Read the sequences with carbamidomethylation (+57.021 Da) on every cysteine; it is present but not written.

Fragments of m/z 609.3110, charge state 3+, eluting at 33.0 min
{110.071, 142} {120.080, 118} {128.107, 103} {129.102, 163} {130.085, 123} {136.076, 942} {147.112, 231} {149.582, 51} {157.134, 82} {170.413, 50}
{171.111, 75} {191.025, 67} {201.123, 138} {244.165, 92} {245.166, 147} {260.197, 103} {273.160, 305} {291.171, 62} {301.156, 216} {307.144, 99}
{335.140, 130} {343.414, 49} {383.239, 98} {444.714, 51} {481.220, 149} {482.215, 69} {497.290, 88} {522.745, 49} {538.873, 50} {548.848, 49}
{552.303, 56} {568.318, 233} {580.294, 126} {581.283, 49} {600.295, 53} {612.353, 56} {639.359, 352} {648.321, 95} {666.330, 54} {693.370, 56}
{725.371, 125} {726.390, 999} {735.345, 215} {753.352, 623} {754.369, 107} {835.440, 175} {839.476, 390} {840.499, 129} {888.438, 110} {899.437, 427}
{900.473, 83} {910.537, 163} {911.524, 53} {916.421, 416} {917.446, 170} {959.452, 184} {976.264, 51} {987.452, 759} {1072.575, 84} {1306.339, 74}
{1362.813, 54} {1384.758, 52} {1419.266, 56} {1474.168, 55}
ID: SRSFTSSYAISAANHVK
Certainty: 99%
Mods: none; Explained intensity: 59%; Cleavages seen: 10 of 16; Source protein: cGMP-inhibited 3',5'-cyclic phosphodiesterase 3A (PDE3A, Q14432); Residues: 490-506; Observed mass: 1824.911 Da; Stretches of unproven order: S1-S6, H15-V16
Fragment annotation: {"147.112": "y(1)", "383.239": "y(3)", "497.290": "y(4)", "568.318": "y(5)", "639.359": "y(6)", "726.390": "y(7)", "839.476": "y(8)", "666.330": "b(6)", "753.352": "b(7)", "916.421": "b(8)", "987.452": "b(9)", "129.102": "y(1)-H2O", "130.085": "y(1)-NH3", "648.321": "b(6)-H2O", "735.345": "b(7)-H2O", "959.452": "a(9)", "201.123": "IS internal", "110.071": "immonium H", "120.080": "immonium F", "136.076": "immonium Y"}

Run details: In terms of species, the sample is from Homo sapiens. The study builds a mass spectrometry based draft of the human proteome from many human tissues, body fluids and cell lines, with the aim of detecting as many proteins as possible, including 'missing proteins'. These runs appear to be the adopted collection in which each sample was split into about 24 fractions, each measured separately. The sample was digested using trypsin. Fragment ions were generated by HCD.